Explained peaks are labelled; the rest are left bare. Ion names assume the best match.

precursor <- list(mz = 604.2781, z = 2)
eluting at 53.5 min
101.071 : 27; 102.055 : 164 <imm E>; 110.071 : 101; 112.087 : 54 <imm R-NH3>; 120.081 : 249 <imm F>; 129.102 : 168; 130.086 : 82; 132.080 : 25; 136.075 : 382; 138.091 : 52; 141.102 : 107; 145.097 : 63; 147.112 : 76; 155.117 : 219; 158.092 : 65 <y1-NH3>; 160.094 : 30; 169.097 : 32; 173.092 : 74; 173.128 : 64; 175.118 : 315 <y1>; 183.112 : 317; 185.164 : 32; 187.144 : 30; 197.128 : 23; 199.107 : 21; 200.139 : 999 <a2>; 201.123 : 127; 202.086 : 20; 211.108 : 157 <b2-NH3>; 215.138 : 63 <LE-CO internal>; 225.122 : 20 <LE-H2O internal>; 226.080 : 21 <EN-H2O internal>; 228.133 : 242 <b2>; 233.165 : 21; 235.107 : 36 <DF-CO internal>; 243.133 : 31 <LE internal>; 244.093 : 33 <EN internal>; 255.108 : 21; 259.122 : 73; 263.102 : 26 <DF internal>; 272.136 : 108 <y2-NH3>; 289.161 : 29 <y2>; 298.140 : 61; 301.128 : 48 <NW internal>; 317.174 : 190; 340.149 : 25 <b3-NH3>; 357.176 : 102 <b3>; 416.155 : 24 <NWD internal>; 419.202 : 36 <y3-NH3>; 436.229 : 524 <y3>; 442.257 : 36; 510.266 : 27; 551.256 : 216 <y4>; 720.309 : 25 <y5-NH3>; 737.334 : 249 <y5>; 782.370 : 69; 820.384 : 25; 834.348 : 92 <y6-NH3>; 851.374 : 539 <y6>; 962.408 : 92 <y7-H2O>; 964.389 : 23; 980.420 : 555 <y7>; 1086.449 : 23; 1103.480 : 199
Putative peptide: NLENWDFNR
Reliability: 99%
Next best: none found
Mods: none
Elemental formula: C53H74N16O17
Explained intensity: 64%
Cleavages seen: 7 of 8
Residues whose order the peaks leave open: N1-L2

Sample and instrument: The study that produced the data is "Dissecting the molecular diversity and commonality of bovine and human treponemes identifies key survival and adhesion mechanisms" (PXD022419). Sample details: material: cell pellet. The protease here was trypsin. Recorded on Q Exactive.